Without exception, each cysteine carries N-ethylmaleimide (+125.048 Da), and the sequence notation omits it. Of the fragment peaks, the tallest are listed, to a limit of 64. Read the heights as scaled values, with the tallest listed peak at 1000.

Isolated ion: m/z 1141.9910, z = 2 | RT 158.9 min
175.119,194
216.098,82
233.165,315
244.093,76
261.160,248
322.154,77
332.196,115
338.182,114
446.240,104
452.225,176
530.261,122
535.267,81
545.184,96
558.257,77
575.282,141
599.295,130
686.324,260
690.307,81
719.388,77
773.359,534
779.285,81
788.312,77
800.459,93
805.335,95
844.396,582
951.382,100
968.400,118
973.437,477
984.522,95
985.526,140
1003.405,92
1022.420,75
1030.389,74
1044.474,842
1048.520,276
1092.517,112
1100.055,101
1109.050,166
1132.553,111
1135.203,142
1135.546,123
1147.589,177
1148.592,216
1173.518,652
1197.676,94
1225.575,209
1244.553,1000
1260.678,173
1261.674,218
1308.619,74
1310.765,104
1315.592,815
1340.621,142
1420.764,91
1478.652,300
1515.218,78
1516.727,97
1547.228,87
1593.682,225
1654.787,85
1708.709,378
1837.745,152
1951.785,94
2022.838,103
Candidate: FLANEDDYAAEAEASSFNYR
Conf.: 99%
Modifications: none | Intensity explained: 69% | Order taken from the database: F1-L2
Matched peaks: 175.119: y1 | 216.098: int NE-CO | 233.165: a2 | 244.093: int NE | 261.160: b2 | 332.196: b3 | 338.182: y2 | 446.240: b4 | 452.225: y3 | 558.257: b5-NH3 | 575.282: b5 | 599.295: y4 | 686.324: y5 | 690.307: b6 | 773.359: y6 | 788.312: b7-NH3 | 805.335: b7 | 844.396: y7 | 968.400: b8 | 973.437: y8 | 1003.405: y18-NH3(2+) | 1022.420: b9-NH3 | 1044.474: y9 | 1173.518: y10 | 1244.553: y11 | 1315.592: y12 | 1478.652: y13 | 1593.682: y14 | 1708.709: y15 | 1837.745: y16 | 1951.785: y17 | 2022.838: y18

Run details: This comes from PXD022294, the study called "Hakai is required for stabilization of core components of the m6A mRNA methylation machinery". This one is from Drosophila melanogaster. Sample details: strain: S2R+; material: cells; genotype: control knockdown (lacZ dsRNA). For digestion, trypsin was used. Tandem mass spectra were obtained on Q Exactive Plus by means of HCD fragmentation.